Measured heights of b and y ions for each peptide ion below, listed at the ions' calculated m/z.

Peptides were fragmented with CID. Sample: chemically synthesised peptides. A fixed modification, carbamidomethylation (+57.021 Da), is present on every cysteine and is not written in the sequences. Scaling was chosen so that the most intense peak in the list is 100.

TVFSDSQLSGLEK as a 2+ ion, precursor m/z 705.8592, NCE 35
605.801 [100] (y11^2)
1210.595 [49] (y11)
1063.527 [22] (y10)
533.293 [19] (y5)
861.468 [16] (y8)
446.261 [15] (y4)
976.495 [12] (y9)
646.377 [10] (y6)
878.425 [9] (b8)
965.457 [8] (b9)
774.436 [7] (y7)
1264.606 [6] (b12)
1135.563 [5] (b11)
550.251 [5] (b5)
765.341 [4] (b7)
276.155 [3] (y2)
348.192 [3] (b3)
532.267 [2] (y10^2)
435.224 [2] (b4)
389.239 [2] (y3)
637.283 [2] (b6)
1022.479 [1] (b10)
201.123 [1] (b2)
655.335 [1] (y12^2)
431.237 [1] (y8^2)

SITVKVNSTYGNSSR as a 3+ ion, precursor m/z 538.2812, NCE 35
706.860 [100] (y13^2)
520.247 [51] (y5)
683.311 [25] (y6)
529.334 [20] (b5)
201.123 [14] (b2)
342.159 [11] (y6^2)
656.336 [10] (y12^2)
465.766 [7] (b9^2)
463.226 [7] (y4)
930.525 [5] (b9)
606.802 [4] (y11^2)
575.809 [3] (b11^2)
392.683 [3] (y7^2)
742.446 [3] (b7)
302.171 [3] (b3)
436.199 [2] (y8^2)
493.220 [2] (y9^2)
349.183 [2] (y3)
676.346 [2] (b13^2)
829.478 [2] (b8)
401.239 [1] (b4)
784.358 [1] (y7)
547.298 [1] (b10^2)
632.830 [1] (b12^2)
262.151 [1] (y2)
628.403 [1] (b6)
415.243 [1] (b8^2)
719.862 [1] (b14^2)
175.095 [1] (y3^2)
175.119 [1] (y1)
871.390 [1] (y8)
371.727 [1] (b7^2)
542.755 [1] (y10^2)
763.402 [1] (y14^2)
232.117 [1] (y4^2)
1093.589 [1] (b10)
265.171 [1] (b5^2)
260.627 [1] (y5^2)
1084.502 [1] (y10)
985.433 [1] (y9)
1150.610 [1] (b11)

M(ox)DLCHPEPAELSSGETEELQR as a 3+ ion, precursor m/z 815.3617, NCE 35
1135.483 [100] (b20^2)
1135.523 [100] (y10)
655.281 [88] (b11^2)
961.458 [70] (y8)
698.797 [66] (b12^2)
775.394 [56] (y6)
885.869 [55] (b16^2)
886.421 [55] (y16^2)
1048.491 [43] (y9)
674.347 [41] (y5)
1071.454 [38] (b19^2)
950.390 [37] (b17^2)
545.304 [37] (y4)
835.345 [35] (b15^2)
1014.912 [33] (b18^2)
742.313 [33] (b13^2)
904.437 [30] (y7)
724.847 [29] (y13^2)
598.739 [27] (b10^2)
773.373 [22] (y14^2)
770.296 [21] (b6)
770.824 [21] (b14^2)
1196.471 [18] (b10)
899.339 [17] (b7)
416.262 [16] (y3)
1309.555 [14] (b11)
303.178 [12] (y2)
624.807 [11] (y11^2)
568.265 [11] (y10^2)
673.243 [9] (b5)
524.749 [8] (y9^2)
1067.428 [8] (b9)
1248.607 [6] (y11)
1396.587 [5] (b12)
534.218 [4] (b9^2)
536.184 [4] (b4)
996.391 [4] (b8)
1483.619 [4] (b13)
498.699 [3] (b8^2)
376.154 [3] (b3)
1091.508 [3] (y19^2)
481.233 [3] (y8^2)
954.950 [3] (y17^2)
1034.966 [2] (y18^2)
450.173 [2] (b7^2)
1377.649 [2] (y12)
452.722 [2] (y7^2)
263.070 [1] (b2)
1448.686 [1] (y13)
388.201 [1] (y6^2)
273.156 [1] (y4^2)
337.125 [1] (b5^2)
337.677 [1] (y5^2)
1540.641 [1] (b14)
1545.739 [1] (y14)
1669.683 [1] (b15)
1770.731 [1] (b16)

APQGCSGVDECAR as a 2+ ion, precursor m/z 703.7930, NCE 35
668.274 [100] (y12^2)
1110.430 [64] (y10)
650.256 [52] (y5)
893.378 [47] (y8)
535.229 [45] (y4)
806.346 [35] (y7)
872.357 [26] (b9)
1238.489 [18] (y11)
619.748 [17] (y11^2)
1053.409 [17] (y9)
406.187 [14] (y3)
749.325 [12] (y6)
757.330 [11] (b8)
514.208 [8] (b5)
601.240 [6] (b6)
658.261 [6] (b7)
354.177 [5] (b4)
1001.399 [4] (b10)
527.208 [4] (y9^2)
1232.467 [4] (b12)
297.156 [3] (b3)
1161.430 [2] (b11)
246.156 [2] (y2)
1335.542 [1] (y12)